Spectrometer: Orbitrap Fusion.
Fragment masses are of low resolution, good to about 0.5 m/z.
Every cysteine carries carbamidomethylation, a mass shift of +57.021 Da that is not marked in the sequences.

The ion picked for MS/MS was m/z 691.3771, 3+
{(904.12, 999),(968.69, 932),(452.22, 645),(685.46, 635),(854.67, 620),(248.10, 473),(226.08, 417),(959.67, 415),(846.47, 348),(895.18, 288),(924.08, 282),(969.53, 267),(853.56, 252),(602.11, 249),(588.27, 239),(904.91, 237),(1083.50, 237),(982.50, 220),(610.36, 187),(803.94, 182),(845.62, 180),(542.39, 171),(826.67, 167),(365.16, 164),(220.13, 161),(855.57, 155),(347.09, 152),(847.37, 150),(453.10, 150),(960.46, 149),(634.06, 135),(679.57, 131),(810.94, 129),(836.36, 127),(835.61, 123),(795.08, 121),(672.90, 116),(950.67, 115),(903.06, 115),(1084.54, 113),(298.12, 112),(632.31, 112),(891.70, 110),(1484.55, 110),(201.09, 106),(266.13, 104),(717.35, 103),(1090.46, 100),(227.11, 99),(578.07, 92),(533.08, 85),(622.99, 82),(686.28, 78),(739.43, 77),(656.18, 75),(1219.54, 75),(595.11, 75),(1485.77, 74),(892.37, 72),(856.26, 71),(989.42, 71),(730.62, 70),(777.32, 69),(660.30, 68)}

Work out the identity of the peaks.
226.08 -> y2 +AK[Label:13C(6)15N(2)], 452.22 -> y4 +PE, 588.27 -> y5 +K[Label:13C(6)15N(2)], 717.35 -> y6 +E, 846.47 -> y7 +E, 982.50 -> y8 +K[Label:13C(6)15N(2)], 1083.50 -> y9 +T, 542.39 -> y9++, 1219.54 -> y10 +K[Label:13C(6)15N(2)], 610.36 -> y10++, 739.43 -> y12++ +EE, 803.94 -> y13++ +E, 854.67 -> y14++ +T, 904.12 -> y15++ +V, 968.69 -> y16++ +E, 266.13 -> b2 +K[Label:13C(6)15N(2)]E, 365.16 -> b3 +V, 595.11 -> b5 +TE, 298.12 -> b5++, 989.42 -> b8 +EEK[Label:13C(6)15N(2)], 1090.46 -> b9 +T, 1484.55 -> b12 +K[Label:13C(6)15N(2)]EE, 810.94 -> b13++ +K[Label:13C(6)15N(2)], 924.08 -> b15++ +PE, 959.67 -> b16++ +A, 795.08 -> y13-H2O++, 845.62 -> y14-H2O++, 248.10 -> b2-H2O, 347.09 -> b3-H2O, 836.36 -> b7-NH3, 950.67 -> b16-H2O++, 685.46 -> parent-H2O+++, 453.10 -> y4 iso1, 847.37 -> y7 iso1, 1084.54 -> y9 iso1

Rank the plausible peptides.
- K[Label:13C(6)15N(2)]EVTEEEK[Label:13C(6)15N(2)]TK[Label:13C(6)15N(2)]EEK[Label:13C(6)15N(2)]PEAK[Label:13C(6)15N(2)], 99%

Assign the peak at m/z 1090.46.
The peak at m/z 1090.46 comes from b9, that is, the first 9 residues (KEVTEEEKT), charge 1+.

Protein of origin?
Histone deacetylase 1 (HDAC1, Q13547), residues 457 to 473.

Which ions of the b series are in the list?
b2, b3, b5, b8, b9, b12, b13, b15 and b16.